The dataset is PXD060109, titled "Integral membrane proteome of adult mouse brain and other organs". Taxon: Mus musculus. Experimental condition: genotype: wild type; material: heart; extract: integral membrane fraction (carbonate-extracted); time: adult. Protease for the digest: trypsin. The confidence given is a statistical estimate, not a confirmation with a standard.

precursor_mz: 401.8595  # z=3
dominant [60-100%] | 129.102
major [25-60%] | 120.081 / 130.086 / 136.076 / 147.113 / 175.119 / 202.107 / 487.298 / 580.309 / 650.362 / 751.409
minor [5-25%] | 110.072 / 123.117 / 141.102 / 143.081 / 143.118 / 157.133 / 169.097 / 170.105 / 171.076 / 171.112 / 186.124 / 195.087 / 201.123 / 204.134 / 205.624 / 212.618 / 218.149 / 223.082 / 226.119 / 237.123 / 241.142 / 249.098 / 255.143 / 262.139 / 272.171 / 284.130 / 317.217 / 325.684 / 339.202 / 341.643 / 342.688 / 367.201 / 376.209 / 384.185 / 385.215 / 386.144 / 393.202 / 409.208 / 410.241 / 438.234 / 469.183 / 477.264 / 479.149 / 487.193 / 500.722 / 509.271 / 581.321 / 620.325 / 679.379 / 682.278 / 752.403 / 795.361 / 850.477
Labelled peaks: 129.102 (y1-H2O) | 130.086 (y1-NH3) | 147.113 (y1) | 120.081 (immonium F) | 110.072 (immonium H) | 409.208 (y3) | 262.139 (y2) | 341.643 (b6²⁺) | 682.278 (b6) | 186.124 (b2) | 284.130 (b5²⁺) | 500.722 (y8-H2O²⁺) | 169.097 (b2-NH3) | 795.361 (b7)
Best candidate: GKEHDDIFDK - 99%
Calculated monoisotopic mass: 1202.5568 Da; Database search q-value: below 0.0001